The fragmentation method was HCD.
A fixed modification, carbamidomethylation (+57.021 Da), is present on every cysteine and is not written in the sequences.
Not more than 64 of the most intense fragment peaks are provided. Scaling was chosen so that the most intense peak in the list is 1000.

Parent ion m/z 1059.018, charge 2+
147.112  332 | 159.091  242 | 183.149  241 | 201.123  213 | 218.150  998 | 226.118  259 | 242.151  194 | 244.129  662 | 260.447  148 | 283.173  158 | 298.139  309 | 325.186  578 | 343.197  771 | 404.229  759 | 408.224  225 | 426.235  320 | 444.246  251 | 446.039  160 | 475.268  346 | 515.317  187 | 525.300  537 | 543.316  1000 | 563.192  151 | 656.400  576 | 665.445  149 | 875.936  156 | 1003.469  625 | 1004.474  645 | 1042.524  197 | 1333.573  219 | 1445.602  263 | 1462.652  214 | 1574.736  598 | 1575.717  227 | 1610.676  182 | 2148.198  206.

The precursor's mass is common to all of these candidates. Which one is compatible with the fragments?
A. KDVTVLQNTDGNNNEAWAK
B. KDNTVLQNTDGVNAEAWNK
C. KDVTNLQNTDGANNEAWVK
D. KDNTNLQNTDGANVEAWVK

Best fit: A
Series b and y, matched ions: 12 for A, 2 for B, 4 for C and 2 for D.

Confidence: fairly confident, 95%
Assignments: b_5 at 543.316; y_2 at 218.150; b_3 at 343.197; y_3 at 404.229; b_2 at 244.129; y_9 isotope at 1004.474; y_9 at 1003.469; y_14 at 1574.736; b_3-H2O at 325.186; b_6 at 656.400; b_5-H2O at 525.300; y_4 at 475.268; y_1 at 147.112; b_4-H2O at 426.235; b_2-H2O at 226.118; b_4 at 444.246; imm(W) at 159.091; y_12 at 1333.573; y_2-NH3 at 201.123; internal LQ at 242.151; a_5 at 515.317